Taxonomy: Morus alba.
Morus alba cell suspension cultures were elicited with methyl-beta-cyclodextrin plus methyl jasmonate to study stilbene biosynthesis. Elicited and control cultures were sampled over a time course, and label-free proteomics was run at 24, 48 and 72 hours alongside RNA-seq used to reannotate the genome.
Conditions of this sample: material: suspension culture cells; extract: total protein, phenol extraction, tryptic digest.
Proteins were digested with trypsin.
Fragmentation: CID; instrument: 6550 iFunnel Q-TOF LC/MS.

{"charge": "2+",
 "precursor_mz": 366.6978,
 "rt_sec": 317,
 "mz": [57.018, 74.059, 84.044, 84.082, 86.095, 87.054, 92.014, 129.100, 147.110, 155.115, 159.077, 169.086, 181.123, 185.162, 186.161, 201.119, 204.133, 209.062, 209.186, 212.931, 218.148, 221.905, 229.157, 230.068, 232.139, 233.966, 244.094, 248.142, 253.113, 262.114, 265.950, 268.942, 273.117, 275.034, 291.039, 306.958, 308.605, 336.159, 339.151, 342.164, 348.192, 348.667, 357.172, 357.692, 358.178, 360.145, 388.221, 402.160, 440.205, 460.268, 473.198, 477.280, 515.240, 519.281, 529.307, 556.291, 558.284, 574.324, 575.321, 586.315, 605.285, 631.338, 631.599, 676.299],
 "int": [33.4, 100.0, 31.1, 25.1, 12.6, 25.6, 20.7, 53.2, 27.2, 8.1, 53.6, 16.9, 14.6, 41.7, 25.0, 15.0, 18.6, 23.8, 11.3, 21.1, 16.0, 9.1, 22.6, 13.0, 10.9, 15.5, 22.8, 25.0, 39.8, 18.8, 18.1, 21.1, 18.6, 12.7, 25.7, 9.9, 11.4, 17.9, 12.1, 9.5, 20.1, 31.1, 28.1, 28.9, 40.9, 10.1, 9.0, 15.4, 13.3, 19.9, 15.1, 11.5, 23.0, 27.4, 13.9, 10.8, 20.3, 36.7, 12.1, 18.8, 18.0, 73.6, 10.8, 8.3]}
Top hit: TGNELAK
Match confidence: 0.99
Molecular formula: C30H53N9O12
Mass error: -0.4 ppm
Bonds covered: 6 of 6
Marked peaks: 74.059 is a1; 631.338 is y6; 159.077 is b2; 129.100 is y1-H2O; 358.178 is p-NH3²⁺; 574.324 is y5; 84.044 is Imm-E-H2O; 357.692 is p-H2O²⁺; 357.172 is internal-NEL; 147.110 is y1; 87.054 is Imm-N; 515.240 is b5; 460.268 is y4; 273.117 is b3; 218.148 is y2; 402.160 is b4; 201.119 is y2-NH3; 86.095 is Imm-L/I